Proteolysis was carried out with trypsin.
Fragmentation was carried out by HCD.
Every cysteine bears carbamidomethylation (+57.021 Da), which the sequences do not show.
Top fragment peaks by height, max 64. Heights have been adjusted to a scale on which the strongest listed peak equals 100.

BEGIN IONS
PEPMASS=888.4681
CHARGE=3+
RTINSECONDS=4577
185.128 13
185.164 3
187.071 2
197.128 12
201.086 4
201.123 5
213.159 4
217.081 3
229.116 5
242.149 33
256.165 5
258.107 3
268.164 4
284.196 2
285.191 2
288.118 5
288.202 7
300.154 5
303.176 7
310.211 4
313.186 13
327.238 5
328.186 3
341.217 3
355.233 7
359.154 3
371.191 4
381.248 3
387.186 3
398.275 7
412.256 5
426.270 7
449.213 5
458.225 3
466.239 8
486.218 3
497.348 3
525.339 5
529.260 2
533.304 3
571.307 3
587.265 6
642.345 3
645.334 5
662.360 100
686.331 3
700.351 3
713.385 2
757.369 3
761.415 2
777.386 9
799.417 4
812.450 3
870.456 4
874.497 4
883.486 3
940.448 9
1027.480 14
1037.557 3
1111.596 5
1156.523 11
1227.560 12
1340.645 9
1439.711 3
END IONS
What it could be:
  GIALAVTDAALDLVLAESYDPVYGAR	99%
Molecular formula: C120H191N29O39
Theoretical neutral mass: 2662.3854 Da
Error: -1.1 ppm
Cleavages seen: 17 of 25
Precursor neutral mass: 2662.382 Da
Order not shown by the fragments: G1-A3, T7-A9, L11-D12, P21-V22, G24-R26
Ions assigned: 185.13 = int IA | 185.16 = int LV-CO | 187.07 = int DA | 197.13 = int PV | 201.09 = int AE | 201.12 = int VT | 213.16 = int LV | 217.08 = int TD | 229.12 = int LD | 242.15 = b3 | 256.17 = int ALA | 258.11 = int DAA | 284.20 = int LAV | 288.12 = int TDA | 300.15 = int ALD | 303.18 = y3 | 327.24 = a4 | 328.19 = int DLV | 355.23 = b4 | 359.15 = int TDAA | 371.19 = int DAAL | 387.19 = int AVTD | 398.28 = a5 | 426.27 = b5 | 449.21 = y4-NH3 | 466.24 = y4 | 525.34 = b6 | 645.33 = y6-NH3 | 662.36 = y6 | 777.39 = y7 | 812.45 = b9 | 883.49 = b10 | 940.45 = y8 | 1027.48 = y9 | 1111.60 = b12 | 1156.52 = y10 | 1227.56 = y11 | 1340.65 = y12 | 1439.71 = y13